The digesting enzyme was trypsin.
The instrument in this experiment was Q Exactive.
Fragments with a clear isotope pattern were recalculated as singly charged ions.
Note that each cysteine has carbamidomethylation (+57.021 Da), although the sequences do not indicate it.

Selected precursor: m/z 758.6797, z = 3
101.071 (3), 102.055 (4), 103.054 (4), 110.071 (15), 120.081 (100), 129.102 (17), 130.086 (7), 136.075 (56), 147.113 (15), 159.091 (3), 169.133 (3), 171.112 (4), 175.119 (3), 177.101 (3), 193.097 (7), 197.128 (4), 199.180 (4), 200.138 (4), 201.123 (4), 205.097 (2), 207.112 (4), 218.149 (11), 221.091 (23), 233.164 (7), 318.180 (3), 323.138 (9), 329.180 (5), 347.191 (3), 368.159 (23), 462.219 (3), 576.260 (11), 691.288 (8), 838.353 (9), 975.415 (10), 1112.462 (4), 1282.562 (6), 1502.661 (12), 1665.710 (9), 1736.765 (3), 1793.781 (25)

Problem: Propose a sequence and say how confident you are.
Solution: YGFLGAYGYGLHHFN[+0.9840]NDEAK (prob. 0.95)

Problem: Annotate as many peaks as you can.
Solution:
102.055  imm. E
110.071  imm. H
120.081  imm. F
129.102  y1-H2O
130.086  y1-NH3
136.075  imm. Y
147.113  y1
171.112  int. LG
177.101  int. GF-CO
193.097  a2
200.138  y2-H2O
201.123  y2-NH3
205.097  int. GF
218.149  y2
221.091  b2
318.180  int. GFL
329.180  y3-H2O
347.191  y3
368.159  b3
462.219  y4
576.260  y5
691.288  y6
838.353  y7
975.415  y8
1112.462  y9
1502.661  y13
1665.710  y14
1736.765  y15
1793.781  y16

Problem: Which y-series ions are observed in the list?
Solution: y1, y2, y3, y4, y5, y6, y7, y8, y9, y13, y14, y15 and y16.

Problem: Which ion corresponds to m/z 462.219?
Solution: The annotation at m/z 462.219 is y4, which stands for the last 4 residues (DEAK), charge 1+.